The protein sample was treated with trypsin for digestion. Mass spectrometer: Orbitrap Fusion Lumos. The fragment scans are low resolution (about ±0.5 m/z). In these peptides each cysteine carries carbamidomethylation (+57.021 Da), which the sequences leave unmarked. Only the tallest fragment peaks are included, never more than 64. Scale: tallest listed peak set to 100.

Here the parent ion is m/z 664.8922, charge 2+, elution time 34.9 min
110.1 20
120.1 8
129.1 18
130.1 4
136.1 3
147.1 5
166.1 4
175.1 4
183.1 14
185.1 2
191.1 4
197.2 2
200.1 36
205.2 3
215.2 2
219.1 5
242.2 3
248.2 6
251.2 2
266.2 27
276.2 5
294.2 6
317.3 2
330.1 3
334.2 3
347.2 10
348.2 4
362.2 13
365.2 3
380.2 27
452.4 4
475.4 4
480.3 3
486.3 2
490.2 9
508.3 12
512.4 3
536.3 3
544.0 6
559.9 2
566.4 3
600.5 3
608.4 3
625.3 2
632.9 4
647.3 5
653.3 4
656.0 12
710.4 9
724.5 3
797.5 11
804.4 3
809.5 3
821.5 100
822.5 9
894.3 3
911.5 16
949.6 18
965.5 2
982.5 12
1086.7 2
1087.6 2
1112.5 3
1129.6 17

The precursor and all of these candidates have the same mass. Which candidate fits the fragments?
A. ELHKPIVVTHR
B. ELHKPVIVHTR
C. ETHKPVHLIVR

ELHKPVIVHTR, choice B. For the b and y ions, the match counts are 11 for A, 13 for B and 2 for C.

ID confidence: 99%
Assignments:
821.5 y7
380.2 b3
110.1 imm H
949.6 y8
362.2 b3-H2O
508.3 b4
656.0 p-H2O++
822.5 y7 13C
490.2 b4-H2O
544.0 y9++
276.2 y2
175.1 y1
475.4 y8++
804.4 y7-NH3
600.5 y10++
512.4 y4
480.3 a4
724.5 y6
608.4 y5-NH3
215.2 a2
625.3 y5
1086.7 y9